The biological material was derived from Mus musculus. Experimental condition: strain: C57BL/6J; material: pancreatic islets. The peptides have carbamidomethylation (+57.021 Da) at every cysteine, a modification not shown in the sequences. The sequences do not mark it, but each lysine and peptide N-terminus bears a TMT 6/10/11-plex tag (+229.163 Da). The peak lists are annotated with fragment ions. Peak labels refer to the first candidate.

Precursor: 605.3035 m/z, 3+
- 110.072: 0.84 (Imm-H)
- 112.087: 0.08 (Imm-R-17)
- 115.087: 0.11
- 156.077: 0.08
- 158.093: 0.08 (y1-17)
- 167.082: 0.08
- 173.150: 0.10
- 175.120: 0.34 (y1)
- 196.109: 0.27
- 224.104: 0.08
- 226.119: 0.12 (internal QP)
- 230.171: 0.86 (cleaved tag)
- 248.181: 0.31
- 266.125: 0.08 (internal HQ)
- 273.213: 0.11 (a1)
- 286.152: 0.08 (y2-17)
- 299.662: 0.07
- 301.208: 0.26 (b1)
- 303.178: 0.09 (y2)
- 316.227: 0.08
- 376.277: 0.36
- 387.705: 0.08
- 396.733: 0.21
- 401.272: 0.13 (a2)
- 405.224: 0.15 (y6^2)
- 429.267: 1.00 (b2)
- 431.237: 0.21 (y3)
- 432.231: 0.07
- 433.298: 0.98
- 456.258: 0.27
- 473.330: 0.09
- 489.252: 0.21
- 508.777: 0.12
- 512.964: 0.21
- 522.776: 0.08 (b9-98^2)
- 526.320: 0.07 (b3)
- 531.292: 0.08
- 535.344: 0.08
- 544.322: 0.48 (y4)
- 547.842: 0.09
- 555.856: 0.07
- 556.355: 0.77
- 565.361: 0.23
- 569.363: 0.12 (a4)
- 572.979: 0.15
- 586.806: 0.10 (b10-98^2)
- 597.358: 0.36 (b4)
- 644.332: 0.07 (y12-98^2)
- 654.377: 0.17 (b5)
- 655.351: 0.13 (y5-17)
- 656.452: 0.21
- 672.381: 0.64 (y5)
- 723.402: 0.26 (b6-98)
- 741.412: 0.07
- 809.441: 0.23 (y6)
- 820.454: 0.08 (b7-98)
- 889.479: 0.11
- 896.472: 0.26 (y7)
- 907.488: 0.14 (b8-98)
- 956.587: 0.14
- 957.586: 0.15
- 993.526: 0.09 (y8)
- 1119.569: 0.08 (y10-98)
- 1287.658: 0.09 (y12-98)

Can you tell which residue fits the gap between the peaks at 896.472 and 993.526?
Subtraction gives 97.054, which matches the residue mass of proline (P) (97.053).

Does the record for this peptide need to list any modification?
Yes (phosphorylation on S6).

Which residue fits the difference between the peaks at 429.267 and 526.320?
A difference of 97.053 is observed; it matches proline (P), residue mass 97.053.

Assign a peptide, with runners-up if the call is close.
AQPAGS(ph)PSHQIQQR
Probability: 98%

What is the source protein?
Retinoblastoma-like protein 2 (Rbl2, Q64700), residues 32 to 45.

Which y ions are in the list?
y1, y2, y3, y4, y5, y6, y7 and y8.